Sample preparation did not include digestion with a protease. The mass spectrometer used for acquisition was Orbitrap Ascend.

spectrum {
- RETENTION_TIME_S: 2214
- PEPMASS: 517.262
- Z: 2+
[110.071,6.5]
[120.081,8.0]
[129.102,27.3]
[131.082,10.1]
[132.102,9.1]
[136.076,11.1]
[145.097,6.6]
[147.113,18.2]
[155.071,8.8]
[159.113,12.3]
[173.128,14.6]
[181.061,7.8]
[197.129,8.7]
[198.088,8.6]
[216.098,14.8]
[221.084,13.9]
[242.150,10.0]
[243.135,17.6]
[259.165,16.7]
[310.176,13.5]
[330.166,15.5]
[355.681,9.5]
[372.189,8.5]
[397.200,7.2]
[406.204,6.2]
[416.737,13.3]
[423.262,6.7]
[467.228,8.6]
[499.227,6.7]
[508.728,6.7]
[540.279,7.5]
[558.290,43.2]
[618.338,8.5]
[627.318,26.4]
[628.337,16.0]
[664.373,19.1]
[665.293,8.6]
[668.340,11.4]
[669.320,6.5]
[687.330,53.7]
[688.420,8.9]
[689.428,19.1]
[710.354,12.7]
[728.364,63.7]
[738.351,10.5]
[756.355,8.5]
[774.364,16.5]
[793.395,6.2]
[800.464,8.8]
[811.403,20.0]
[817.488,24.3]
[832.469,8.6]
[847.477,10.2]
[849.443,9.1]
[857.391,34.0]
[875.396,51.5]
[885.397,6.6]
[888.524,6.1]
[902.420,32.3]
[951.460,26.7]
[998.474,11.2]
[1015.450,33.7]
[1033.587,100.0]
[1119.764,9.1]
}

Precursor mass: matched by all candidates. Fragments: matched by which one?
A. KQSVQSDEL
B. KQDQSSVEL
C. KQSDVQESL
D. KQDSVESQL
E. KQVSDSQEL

Choice D, KQDSVESQL. Matched ions (b and y): 2 for A, 3 for B, 3 for C, 6 for D and 3 for E.

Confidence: 0.99
Identified fragments: 132.102 y1, 372.189 b3, 558.290 b5, 687.330 b6, 774.364 b7, 902.420 b8, 242.150 y2-H2O, 243.135 y2-NH3, 330.166 y3-NH3, 540.279 b5-H2O, 669.320 b6-H2O, 756.355 b7-H2O, 885.397 b8-NH3